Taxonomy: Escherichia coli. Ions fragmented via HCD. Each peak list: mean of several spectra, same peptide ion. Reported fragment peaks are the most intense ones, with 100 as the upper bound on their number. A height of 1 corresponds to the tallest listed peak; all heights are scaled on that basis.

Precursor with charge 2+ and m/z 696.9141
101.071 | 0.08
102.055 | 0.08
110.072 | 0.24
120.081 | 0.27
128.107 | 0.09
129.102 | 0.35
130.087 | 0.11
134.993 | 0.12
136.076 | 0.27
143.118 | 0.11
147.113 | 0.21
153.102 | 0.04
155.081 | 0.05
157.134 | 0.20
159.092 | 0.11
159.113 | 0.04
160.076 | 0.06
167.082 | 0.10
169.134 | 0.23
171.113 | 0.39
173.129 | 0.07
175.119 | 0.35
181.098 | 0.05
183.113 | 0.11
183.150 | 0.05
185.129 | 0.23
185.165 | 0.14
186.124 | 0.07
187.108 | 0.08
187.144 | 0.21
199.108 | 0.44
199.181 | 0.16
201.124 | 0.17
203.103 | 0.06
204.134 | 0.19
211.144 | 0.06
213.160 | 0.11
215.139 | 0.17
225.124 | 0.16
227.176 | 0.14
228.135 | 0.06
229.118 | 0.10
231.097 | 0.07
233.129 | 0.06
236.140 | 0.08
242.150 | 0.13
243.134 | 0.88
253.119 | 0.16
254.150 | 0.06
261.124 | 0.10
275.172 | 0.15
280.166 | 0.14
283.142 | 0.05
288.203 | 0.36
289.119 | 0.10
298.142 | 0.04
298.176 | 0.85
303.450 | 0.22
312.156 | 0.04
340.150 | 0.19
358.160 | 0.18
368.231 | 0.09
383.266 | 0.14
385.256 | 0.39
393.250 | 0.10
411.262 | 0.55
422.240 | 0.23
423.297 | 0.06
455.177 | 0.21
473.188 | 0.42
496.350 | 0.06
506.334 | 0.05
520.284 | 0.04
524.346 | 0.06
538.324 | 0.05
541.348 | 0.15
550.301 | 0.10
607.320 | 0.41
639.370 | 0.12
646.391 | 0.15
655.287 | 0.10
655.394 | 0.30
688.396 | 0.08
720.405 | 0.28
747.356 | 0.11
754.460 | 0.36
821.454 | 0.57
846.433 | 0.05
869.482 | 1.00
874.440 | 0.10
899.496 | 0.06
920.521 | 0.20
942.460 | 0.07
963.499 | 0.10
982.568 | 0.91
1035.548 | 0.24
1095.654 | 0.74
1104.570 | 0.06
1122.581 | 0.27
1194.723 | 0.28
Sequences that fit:
1. TPVLIDVNGVPLR: 99%
Formula: C63H109N17O18
Monoisotopic mass: 1391.8136 Da
Share of listed intensity explained: 47%
Fragment ions: a(2) at 171.113, y(1) at 175.119, b(2)-H2O at 181.098, int(PL-CO) at 183.150, int(VL-CO) at 185.165, b(2) at 199.108, int(LI-CO) at 199.181, int(ID-CO) at 201.124, int(PL) at 211.144, int(VL) at 213.160, int(LI) at 227.176, int(ID) at 229.118, int(GVP) at 254.150, b(3)-H2O at 280.166, y(2) at 288.203, b(3) at 298.176, y(3)-NH3 at 368.231, a(4) at 383.266, y(3) at 385.256, b(4)-H2O at 393.250, b(4) at 411.262, int(PVLI) at 423.297, a(5) at 496.350, b(5)-H2O at 506.334, b(5) at 524.346, int(PVLID) at 538.324, y(5) at 541.348, b(6) at 639.370, y(12)++ at 646.391, y(6) at 655.394, parent-NH3++ at 688.396, y(7) at 754.460, y(8) at 869.482, y(9) at 982.568, y(10) at 1095.654, y(11) at 1194.723